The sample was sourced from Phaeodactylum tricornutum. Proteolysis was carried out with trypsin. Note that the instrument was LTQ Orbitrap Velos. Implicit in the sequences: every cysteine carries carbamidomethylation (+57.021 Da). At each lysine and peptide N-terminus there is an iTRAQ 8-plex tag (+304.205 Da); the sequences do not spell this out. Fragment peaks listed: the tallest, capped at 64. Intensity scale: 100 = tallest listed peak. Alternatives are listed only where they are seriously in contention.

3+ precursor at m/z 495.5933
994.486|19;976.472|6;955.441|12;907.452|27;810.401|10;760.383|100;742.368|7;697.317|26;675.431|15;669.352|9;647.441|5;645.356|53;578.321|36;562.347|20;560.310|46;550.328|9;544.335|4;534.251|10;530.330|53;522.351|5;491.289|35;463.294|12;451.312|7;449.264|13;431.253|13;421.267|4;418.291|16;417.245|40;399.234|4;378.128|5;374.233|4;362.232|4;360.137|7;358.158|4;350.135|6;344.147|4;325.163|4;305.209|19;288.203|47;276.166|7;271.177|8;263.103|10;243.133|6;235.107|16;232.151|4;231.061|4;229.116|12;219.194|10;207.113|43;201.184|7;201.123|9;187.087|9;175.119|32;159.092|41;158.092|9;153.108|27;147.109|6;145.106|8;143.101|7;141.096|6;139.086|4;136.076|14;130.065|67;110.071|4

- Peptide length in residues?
  The peptide is 9 residues long.

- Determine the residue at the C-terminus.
  R = arginine.

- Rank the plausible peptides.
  {"WSFDDIEIR": "99%"}

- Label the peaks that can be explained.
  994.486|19 y8;976.472|6 y8-H2O;955.441|12 b5;907.452|27 y7;810.401|10 n/a;760.383|100 y6;742.368|7 y6-H2O;697.317|26 n/a;675.431|15 n/a;669.352|9 n/a;647.441|5 n/a;645.356|53 y5;578.321|36 b2;562.347|20 n/a;560.310|46 b2-H2O;550.328|9 a2;544.335|4 n/a;534.251|10 n/a;530.330|53 y4;522.351|5 n/a;491.289|35 b1;463.294|12 a1;451.312|7 n/a;449.264|13 n/a;431.253|13 n/a;421.267|4 n/a;418.291|16 n/a;417.245|40 y3;399.234|4 y3-H2O;378.128|5 internal FDD;374.233|4 n/a;362.232|4 n/a;360.137|7 n/a;358.158|4 internal DIE;350.135|6 internal SFD;344.147|4 internal DDI;325.163|4 n/a;305.209|19 n/a;288.203|47 y2;276.166|7 n/a;271.177|8 y2-NH3;263.103|10 internal FD;243.133|6 internal IE;235.107|16 internal SF;232.151|4 n/a;231.061|4 internal DD;229.116|12 internal DI;219.194|10 n/a;207.113|43 internal SF-CO;201.184|7 n/a;201.123|9 internal DI-CO;187.087|9 n/a;175.119|32 y1;159.092|41 Imm-W;158.092|9 y1-NH3;153.108|27 n/a;147.109|6 n/a;145.106|8 n/a;143.101|7 n/a;141.096|6 n/a;139.086|4 n/a;136.076|14 n/a;130.065|67 n/a;110.071|4 n/a

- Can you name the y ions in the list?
  y1, y2, y3, y4, y5, y6, y7 and y8.

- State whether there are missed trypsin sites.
  None were missed.